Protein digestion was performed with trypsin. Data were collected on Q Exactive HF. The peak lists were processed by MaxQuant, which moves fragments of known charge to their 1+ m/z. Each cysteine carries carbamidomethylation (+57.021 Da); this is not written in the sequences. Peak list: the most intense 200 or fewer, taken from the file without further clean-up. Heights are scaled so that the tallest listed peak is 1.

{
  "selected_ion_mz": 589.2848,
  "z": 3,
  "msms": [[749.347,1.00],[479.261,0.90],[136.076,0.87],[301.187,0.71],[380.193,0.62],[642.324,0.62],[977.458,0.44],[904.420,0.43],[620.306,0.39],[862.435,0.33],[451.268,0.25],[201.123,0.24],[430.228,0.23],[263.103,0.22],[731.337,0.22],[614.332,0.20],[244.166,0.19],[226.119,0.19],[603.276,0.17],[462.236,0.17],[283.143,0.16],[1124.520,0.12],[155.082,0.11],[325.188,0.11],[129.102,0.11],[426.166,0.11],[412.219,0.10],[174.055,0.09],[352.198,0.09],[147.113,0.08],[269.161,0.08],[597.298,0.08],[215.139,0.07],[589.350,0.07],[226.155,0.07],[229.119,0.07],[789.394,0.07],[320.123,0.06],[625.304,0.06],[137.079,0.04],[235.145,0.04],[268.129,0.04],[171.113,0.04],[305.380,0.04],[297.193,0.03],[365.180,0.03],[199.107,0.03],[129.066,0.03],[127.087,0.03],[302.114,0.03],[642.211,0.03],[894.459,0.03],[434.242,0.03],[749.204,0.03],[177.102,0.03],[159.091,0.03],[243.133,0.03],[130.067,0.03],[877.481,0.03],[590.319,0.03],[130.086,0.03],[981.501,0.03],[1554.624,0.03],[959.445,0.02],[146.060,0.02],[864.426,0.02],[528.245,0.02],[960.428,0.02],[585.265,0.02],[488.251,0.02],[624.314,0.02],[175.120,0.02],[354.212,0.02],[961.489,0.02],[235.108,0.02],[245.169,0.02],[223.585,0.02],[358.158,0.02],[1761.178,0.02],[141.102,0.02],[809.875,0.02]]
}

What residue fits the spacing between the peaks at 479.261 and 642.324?
Gap 163.063: tyrosine (Y), residue mass 163.063.

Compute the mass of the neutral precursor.
Evaluating 3 × (m/z − 1.00728) gives 1764.833 Da.

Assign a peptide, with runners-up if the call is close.
PGPQVYFDIEW(+3.99)EGPK, probability 90%

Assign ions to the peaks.
| m/z | ion |
|---|---|
| 749.347 | y6 |
| 479.261 | b5 |
| 136.076 | Imm-Y |
| 301.187 | y3 |
| 380.193 | b4 |
| 642.324 | b6 |
| 977.458 | y8 |
| 904.420 | b8 |
| 620.306 | y5 |
| 862.435 | y7 |
| 451.268 | a5 |
| 201.123 | int DI-CO |
| 430.228 | y4 |
| 263.103 | int FD |
| 731.337 | y6-H2O |
| 614.332 | a6 |
| 244.166 | y2 |
| 226.119 | int PQ |
| 603.276 | y5-NH3 |
| 462.236 | b5-NH3 |
| 1124.520 | y9 |
| 155.082 | b2 |
| 325.188 | int PQV |
| 129.102 | y1-H2O |
| 426.166 | int YFD |
| 412.219 | y4-H2O |
| 352.198 | a4 |
| 147.113 | y1 |
| 215.139 | int IE-CO |
| 226.155 | y2-H2O |
| 229.119 | int DI |
| 789.394 | b7 |
| 320.123 | int EW(+3.99) |
| 625.304 | b6-NH3 |
| 137.079 | Imm-Y isotope |
| 127.087 | a2 |
| 302.114 | int EW(+3.99)-H2O |
| 159.091 | Imm-W |
| 243.133 | int IE |
| 130.086 | y1-NH3 |
| 959.445 | y8-H2O |
| 960.428 | y8-NH3 |
| 488.251 | int PQVY |
| 624.314 | b6-H2O |
| 235.108 | int FD-CO |
| 245.169 | y2 isotope |

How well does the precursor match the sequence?
The deviation from the calculated m/z of 589.2859 is -1.9 ppm.

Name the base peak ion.
The signal at m/z 749.347 is annotated y6: the last 6 residues (EWEGPK), charge 1+.

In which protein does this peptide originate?
Peptidyl-prolyl cis-trans isomerase (BJF96_g9547, A0A2J8BQY5), residues 2 to 16.

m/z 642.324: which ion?
At m/z 642.324: b6, corresponding to the first 6 residues (PGPQVY), charge 1+.